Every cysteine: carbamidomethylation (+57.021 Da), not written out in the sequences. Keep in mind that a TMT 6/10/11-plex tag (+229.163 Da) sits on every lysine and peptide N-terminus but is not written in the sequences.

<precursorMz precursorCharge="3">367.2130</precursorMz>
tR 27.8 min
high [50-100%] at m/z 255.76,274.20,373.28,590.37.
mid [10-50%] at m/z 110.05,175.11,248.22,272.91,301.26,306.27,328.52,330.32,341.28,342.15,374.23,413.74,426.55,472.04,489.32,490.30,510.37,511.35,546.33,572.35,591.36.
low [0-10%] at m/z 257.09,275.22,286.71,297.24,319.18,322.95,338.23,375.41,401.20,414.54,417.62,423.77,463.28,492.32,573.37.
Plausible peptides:
1. AGMTHVVR 0.99
PTMs: only the fixed ones; Formula: C44[13C]4H83N14[15N]O12S; Calculated mass: 1098.6171 Da; Explained intensity: 75%; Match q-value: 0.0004; Order not fixed by the main ion series: G2-M3
Assigned peaks:
373.28  y3
255.76  y4++
274.20  y2
590.37  b4
489.32  b3
510.37  y4
110.05  imm. H
175.11  y1
572.35  b4-H2O
374.23  y3 M+1
413.74  b6++
591.36  b4 M+1
306.27  y5++
301.26  b1
511.35  y4 M+1
330.32  a2
490.30  b3 M+1
573.37  b4-H2O M+1
297.24  y5-H2O++
463.28  b7++
286.71  b4-H2O++

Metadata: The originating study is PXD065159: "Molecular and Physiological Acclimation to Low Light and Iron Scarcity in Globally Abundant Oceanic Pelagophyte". The sample comes from Pelagomonas calceolata. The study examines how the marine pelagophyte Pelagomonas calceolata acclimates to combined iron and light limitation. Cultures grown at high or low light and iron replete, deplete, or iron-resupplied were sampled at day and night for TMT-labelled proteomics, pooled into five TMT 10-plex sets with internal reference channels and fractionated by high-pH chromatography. The protease used was trypsin. MS/MS on LTQ Orbitrap Velos, fragmentation by CID. Fragments were measured at unit resolution, so match them within 0.5 m/z.